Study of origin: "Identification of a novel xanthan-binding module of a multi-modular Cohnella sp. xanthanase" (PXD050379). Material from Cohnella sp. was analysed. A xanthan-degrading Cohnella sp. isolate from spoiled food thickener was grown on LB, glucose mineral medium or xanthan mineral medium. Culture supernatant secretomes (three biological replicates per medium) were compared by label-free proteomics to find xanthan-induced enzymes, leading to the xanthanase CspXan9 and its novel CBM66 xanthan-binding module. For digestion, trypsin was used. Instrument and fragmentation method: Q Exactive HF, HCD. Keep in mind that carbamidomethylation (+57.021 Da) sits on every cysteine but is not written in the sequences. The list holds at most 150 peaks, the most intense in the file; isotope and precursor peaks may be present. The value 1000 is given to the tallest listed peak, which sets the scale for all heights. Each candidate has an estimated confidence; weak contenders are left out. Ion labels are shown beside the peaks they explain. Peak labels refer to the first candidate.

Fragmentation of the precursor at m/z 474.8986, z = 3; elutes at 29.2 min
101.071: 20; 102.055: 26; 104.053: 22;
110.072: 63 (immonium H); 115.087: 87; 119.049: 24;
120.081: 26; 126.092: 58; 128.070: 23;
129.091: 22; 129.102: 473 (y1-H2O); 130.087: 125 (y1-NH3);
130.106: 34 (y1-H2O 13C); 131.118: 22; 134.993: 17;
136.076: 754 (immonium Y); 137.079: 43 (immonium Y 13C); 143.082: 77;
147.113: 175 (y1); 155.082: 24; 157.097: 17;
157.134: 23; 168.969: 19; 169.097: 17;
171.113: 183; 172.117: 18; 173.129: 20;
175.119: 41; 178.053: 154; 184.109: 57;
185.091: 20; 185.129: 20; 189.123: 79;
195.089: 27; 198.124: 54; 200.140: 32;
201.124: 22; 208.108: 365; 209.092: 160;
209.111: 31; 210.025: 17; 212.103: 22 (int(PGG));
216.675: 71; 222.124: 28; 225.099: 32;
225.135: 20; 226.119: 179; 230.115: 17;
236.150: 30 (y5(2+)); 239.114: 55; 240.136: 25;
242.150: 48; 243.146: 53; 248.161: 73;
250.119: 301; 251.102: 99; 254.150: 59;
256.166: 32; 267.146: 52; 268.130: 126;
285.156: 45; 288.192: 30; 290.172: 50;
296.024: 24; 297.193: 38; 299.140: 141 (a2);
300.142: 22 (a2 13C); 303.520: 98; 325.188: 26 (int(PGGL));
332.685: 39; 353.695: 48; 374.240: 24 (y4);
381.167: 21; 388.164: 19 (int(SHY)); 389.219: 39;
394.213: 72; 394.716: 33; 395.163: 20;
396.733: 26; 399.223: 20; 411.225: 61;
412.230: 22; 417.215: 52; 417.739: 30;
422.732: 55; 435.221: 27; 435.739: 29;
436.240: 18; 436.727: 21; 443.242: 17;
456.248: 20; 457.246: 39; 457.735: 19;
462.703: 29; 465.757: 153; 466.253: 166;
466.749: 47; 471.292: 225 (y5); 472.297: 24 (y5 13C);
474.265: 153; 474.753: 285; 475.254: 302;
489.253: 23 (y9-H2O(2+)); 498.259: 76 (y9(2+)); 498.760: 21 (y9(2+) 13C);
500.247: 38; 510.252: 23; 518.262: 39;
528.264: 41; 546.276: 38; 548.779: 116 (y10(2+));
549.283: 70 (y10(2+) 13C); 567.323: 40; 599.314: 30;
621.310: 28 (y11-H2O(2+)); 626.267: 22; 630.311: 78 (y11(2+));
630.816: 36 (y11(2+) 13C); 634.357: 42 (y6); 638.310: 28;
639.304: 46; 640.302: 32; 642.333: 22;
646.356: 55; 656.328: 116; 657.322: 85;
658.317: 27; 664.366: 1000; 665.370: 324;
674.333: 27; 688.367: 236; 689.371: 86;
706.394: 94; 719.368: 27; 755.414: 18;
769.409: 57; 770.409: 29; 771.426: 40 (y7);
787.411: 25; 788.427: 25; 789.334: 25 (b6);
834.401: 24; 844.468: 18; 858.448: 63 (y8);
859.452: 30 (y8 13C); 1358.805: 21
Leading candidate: YYTHSHYPGGLK
Chance of being right: 0.99
Modified residues: none | Precursor error: +0.8 ppm | Share of listed intensity explained: 26% | Bonds covered: 9 of 11 | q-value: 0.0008